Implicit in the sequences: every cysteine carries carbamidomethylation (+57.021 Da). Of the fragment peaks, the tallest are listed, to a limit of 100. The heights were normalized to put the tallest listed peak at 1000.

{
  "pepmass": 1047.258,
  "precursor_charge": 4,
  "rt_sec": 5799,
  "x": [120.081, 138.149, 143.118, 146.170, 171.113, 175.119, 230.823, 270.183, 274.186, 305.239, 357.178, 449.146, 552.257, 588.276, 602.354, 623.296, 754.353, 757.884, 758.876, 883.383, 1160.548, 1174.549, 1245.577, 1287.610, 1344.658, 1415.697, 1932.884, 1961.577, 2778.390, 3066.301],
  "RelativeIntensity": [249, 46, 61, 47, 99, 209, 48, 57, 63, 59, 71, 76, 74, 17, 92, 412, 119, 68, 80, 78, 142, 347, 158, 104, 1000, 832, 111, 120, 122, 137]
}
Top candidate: VFHNIDTEFAAVAVVGVGLEGIGFNELEM[Oxidation]LDEGM[Oxidation]EFVR [very likely, 90%]
PTMs: oxidation on M29 and oxidation on M34
Molecular formula: C187H285N45O60S2
Share of listed intensity explained: 76%
Protein: Cytosol aminopeptidase (S-Lap7, Q500X4)
Species: Drosophila melanogaster
Ions assigned:
120.081  immonium F
143.118  internal AV-CO
171.113  internal AV
175.119  y1
270.183  internal VAV
274.186  y2
357.178  internal NEL
552.257  b9++
623.296  b11++
754.353  y6
757.884  b14++
883.383  y7
1174.549  b10
1245.577  b11
1344.658  b12
1415.697  b13

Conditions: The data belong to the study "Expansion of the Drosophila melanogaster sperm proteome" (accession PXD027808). Biological source: Drosophila melanogaster. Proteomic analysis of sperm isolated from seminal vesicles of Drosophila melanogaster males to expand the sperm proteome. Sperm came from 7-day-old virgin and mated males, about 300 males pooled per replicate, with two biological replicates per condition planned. Experimental condition: strain: w1118; material: sperm from seminal vesicles; time: 7 days old; medium: cornmeal medium. The enzyme used for digestion was trypsin. For these measurements the instrument was Q Exactive.